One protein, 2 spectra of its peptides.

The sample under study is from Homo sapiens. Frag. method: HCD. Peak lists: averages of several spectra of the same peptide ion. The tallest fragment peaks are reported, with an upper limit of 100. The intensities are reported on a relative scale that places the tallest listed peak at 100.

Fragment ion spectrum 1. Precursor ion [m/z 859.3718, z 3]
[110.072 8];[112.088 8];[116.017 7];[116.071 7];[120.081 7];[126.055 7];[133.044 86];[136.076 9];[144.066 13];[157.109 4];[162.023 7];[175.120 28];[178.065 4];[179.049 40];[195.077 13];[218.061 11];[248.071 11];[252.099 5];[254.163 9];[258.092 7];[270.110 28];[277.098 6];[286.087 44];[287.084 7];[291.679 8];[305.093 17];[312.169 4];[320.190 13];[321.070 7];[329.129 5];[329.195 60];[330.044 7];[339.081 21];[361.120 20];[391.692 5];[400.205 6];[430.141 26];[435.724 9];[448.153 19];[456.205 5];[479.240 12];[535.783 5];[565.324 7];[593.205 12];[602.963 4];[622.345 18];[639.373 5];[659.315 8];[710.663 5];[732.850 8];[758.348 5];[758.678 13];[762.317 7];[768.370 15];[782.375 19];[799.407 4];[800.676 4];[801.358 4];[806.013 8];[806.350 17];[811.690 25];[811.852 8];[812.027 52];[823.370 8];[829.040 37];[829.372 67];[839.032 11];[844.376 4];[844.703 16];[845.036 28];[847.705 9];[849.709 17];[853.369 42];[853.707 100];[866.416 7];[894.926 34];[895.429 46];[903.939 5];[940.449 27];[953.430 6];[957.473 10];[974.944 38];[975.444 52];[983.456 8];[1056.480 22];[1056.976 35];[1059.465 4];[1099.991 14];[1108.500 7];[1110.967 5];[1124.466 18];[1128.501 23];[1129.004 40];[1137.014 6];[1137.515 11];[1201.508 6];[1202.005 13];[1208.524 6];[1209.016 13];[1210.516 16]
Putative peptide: [Acetyl]-TC[Carbamidomethyl]GSYC[Carbamidomethyl]GGRAFSC[Carbamidomethyl]ISAC[Carbamidomethyl]GPRPGR
Estimated confidence: 0.99
Peaks accounted for:
- 112.09: R-NH3 immonium
- 116.07: a1
- 120.08: F immonium
- 133.04: C(cam) immonium
- 136.08: Y immonium
- 144.07: b1
- 157.11: y1-H2O
- 175.12: y1
- 218.06: internal-C[Carbamidomethyl]G
- 248.07: internal-SC[Carbamidomethyl]
- 254.16: internal-PR
- 286.09: b2-H2O
- 287.08: internal-C[Carbamidomethyl]GS-H2O
- 291.68: y5 2+
- 305.09: internal-C[Carbamidomethyl]GS
- 312.17: y3-NH3
- 320.19: y6 2+
- 329.20: y3
- 361.12: b3
- 391.69: y7-NH3 2+
- 400.21: y7 2+
- 430.14: b4-H2O
- 435.72: y8 2+
- 448.15: b4
- 479.24: y9 2+
- 535.78: y10 2+
- 565.32: y5-NH3
- 593.21: b5-H2O
- 622.35: y6-NH3
- 639.37: y6
- 659.32: y12 2+
- 732.85: y13 2+
- 758.35: y21 3+
- 768.37: y14 2+
- 782.38: y7-NH3
- 799.41: y7
- 811.69: y22 3+
- 812.03: y22 3+ iso1
- 853.37: p-H2O 3+
- 853.71: p-NH3 3+
- 866.42: y16-NH3 2+
- 894.93: y17-NH3 2+
- 895.43: y17-NH3 2+ iso1
- 940.45: y9-NH3
- 957.47: y9
- 974.94: y18-NH3 2+
- 975.44: y18-NH3 2+ iso1
- 983.46: y18 2+
- 1056.48: y19-NH3 2+
- 1056.98: y19-NH3 2+ iso1
- 1099.99: y20-NH3 2+
- 1108.50: y20 2+
- 1124.47: b20 2+
- 1128.50: y21-NH3 2+
- 1129.00: y21-NH3 2+ iso1
- 1137.01: y21 2+
- 1137.52: y21 2+ iso1
- 1201.51: b22 2+
- 1202.01: b22 2+ iso1
- 1208.52: y22-NH3 2+
- 1209.02: y22-NH3 2+ iso1

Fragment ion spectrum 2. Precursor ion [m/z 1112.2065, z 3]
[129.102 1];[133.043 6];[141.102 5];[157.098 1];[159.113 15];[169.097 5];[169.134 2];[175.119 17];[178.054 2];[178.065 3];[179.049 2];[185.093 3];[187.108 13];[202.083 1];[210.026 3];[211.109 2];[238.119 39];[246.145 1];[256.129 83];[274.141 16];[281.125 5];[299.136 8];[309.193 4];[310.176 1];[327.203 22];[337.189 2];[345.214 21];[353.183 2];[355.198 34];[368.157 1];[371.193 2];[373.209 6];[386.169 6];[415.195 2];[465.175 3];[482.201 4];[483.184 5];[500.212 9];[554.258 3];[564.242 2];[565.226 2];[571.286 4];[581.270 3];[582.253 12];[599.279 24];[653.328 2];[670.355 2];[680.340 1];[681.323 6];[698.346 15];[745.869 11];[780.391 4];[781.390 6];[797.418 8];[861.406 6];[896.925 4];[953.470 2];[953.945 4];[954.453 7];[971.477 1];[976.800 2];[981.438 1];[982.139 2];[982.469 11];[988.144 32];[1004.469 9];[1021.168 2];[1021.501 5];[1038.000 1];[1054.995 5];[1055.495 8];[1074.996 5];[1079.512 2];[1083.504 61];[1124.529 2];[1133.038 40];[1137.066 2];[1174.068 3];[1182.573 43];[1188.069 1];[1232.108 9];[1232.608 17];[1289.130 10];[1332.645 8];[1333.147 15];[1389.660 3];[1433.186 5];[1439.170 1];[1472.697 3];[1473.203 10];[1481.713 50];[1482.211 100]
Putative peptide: VSSVPSNSNVVVGTTNAC[Carbamidomethyl]APSARVGVC[Carbamidomethyl]GGSC[Carbamidomethyl]KR
Estimated confidence: 0.99
Peaks accounted for:
- 129.10: internal-VG-CO
- 133.04: C(cam) immonium
- 157.10: internal-VG
- 159.11: a2
- 169.10: b2-H2O
- 175.12: y1
- 185.09: internal-PS
- 187.11: b2
- 202.08: internal-SN
- 246.15: a3
- 256.13: b3-H2O
- 274.14: b3
- 281.13: internal-PSN-H2O
- 299.14: internal-PSN
- 345.21: a4
- 355.20: b4-H2O
- 371.19: internal-SSVP
- 373.21: b4
- 386.17: internal-PSNS
- 415.20: internal-NSNV
- 500.21: internal-PSNSN
- 599.28: internal-PSNSNV
- 653.33: b7-H2O
- 745.87: y14 2+
- 781.39: y15 2+
- 861.41: y16 2+
- 896.93: y17 2+
- 953.47: b10-H2O
- 953.95: y18 2+
- 954.45: b10-NH3
- 971.48: b10
- 1004.47: y19 2+
- 1021.17: y30 3+
- 1021.50: y30 3+ iso1
- 1055.00: y20 2+
- 1055.50: y20 2+ iso1
- 1075.00: y21-NH3 2+
- 1079.51: y10
- 1083.50: y21 2+
- 1124.53: y22-NH3 2+
- 1133.04: y22 2+
- 1174.07: y23-NH3 2+
- 1182.57: y23 2+
- 1232.11: y24 2+
- 1232.61: y24 2+ iso1
- 1289.13: y25 2+
- 1332.65: y26 2+
- 1333.15: y26 2+ iso1
- 1389.66: y27 2+
- 1433.19: y28 2+
- 1473.20: y29-NH3 2+
- 1481.71: y29 2+
- 1482.21: y29 2+ iso1

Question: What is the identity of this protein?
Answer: Keratin, type II cuticular Hb6 (KRT86, O43790).

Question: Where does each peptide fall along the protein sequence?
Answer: TCGSYCGGRAFSCISACGPRPGR (2-24), VSSVPSNSNVVVGTTNACAPSARVGVCGGSCKR (453-485).

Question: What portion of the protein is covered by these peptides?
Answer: covered=56; length=486 residues; coverage=12%